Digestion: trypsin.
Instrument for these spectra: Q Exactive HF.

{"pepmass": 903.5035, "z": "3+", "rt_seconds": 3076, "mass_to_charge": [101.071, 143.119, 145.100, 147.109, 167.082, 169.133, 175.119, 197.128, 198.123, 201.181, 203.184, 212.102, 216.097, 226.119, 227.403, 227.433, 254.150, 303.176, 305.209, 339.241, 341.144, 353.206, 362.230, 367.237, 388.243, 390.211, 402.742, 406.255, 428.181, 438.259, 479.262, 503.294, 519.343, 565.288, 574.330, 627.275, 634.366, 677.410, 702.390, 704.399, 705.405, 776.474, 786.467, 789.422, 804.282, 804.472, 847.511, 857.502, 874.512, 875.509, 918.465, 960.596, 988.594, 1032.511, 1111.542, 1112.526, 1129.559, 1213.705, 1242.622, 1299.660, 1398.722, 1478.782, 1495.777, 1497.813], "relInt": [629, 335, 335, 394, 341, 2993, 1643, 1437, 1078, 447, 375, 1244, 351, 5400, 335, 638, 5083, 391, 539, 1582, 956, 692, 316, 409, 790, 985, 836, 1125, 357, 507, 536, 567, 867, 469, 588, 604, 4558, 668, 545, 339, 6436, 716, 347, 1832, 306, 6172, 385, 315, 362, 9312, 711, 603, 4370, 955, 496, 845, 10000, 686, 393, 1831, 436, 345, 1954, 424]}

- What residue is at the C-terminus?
  R (arginine).

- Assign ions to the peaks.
  1129.559: y10+ | 875.509: b6+ | 705.405: b4+ | 804.472: b5+ | 226.119: PQ internal | 254.150: PVG internal | 634.366: b3+ | 988.594: b7+ | 169.133: PV-CO internal | 1495.777: y14+ | 789.422: y7+ | 1299.660: y12+ | 175.119: y1+ | 197.128: PV internal | 212.102: PN internal | 406.255: b1+ | 198.123: PQ-CO internal | 390.211: y3+ | 341.144: PNE internal | 1032.511: y9+ | 519.343: b2+ | 1112.526: y10-NH3+ | 776.474: a5+ | 918.465: y8+ | 1213.705: b9+ | 677.410: a4+ | 101.071: Q immonium | 627.275: PNESQA internal | 960.596: a7+ | 574.330: y5+ | 503.294: y4+ | 702.390: y6+ | 305.209: intact tag | 479.262: PQPVG internal | 1111.542: y10-H2O+ | 565.288: y10++ | 1398.722: y13+ | 1242.622: y11+ | 303.176: y2+ | 847.511: a6+ | 216.097: SQ internal | 786.467: b5-H2O+ | 1478.782: y14-NH3+ | 857.502: b6-H2O+

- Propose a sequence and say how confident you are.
  * (+304.21)-TLDAVALPQPVGIPNESQALSQR: 99%